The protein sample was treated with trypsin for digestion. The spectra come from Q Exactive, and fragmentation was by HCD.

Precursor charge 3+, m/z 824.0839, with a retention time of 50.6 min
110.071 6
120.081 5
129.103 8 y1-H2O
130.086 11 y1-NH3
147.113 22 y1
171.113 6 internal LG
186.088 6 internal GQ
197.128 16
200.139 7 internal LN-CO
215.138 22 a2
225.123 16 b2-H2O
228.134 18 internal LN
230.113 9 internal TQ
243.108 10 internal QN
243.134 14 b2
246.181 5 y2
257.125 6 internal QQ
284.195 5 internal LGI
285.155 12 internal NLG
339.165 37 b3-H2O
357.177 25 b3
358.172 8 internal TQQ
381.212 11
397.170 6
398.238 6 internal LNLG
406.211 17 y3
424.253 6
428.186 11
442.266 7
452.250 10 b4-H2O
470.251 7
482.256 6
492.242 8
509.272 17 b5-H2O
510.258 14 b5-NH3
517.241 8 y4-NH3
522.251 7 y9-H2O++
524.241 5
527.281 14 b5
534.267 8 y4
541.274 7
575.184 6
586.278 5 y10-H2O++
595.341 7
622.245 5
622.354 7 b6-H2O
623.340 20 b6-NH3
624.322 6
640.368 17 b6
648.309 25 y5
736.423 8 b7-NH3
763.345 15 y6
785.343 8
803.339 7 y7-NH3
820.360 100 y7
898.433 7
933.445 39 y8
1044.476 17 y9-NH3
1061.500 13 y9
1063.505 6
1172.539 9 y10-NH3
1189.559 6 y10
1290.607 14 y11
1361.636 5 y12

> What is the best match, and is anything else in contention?
ELNLGILGGQNATQQIGDNQC[Carbamidomethyl]VK
Confidence in the match: 0.99

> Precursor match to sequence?
Expected m/z 824.0833; deviation +0.7 ppm.